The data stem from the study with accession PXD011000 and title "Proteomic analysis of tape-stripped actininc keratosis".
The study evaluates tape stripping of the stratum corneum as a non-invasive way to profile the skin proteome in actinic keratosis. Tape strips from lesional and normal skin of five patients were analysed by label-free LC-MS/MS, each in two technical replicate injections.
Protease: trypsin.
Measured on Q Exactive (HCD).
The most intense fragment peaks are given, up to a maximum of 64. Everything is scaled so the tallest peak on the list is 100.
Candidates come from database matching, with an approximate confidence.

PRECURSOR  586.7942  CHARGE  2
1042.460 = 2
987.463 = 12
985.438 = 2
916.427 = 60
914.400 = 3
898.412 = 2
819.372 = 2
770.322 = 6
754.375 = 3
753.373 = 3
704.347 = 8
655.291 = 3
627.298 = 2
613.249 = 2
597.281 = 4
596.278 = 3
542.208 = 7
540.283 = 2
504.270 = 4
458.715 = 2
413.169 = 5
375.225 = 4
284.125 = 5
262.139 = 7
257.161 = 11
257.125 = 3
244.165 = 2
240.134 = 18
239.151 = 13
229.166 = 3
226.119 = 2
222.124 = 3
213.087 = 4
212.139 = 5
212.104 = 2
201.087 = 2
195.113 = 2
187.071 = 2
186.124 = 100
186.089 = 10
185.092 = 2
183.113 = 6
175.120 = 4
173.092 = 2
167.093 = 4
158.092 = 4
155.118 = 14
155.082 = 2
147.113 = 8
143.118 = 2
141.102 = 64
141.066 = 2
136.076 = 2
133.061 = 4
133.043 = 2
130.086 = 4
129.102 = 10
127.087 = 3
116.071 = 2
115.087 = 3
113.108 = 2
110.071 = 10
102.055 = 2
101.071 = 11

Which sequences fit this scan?
(+57.02)-KAPDAEELDK
Match confidence: 0.85
Next best: anything else (0.15)

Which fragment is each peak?
102.055,Imm-E
129.102,y1-18
130.086,y1-17
147.113,y1
173.092,internal AE-28
185.092,internal PD-28
186.124,b1
187.071,internal DA
201.087,internal AE
213.087,internal PD
229.166,a2
239.151,b2-18
240.134,b2-17
257.161,b2
262.139,y2
284.125,internal APD
375.225,y3
413.169,internal PDAE
458.715,y8^2
504.270,y4
540.283,b5
542.208,internal PDAEE
655.291,internal PDAEEL
704.347,y6
819.372,y7
898.412,y8-18
916.427,y8
987.463,y9

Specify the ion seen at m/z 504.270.
Ion y4 is the peak at m/z 504.270: the last 4 residues (ELDK), charge 1+.

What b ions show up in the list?
b1, b2 and b5.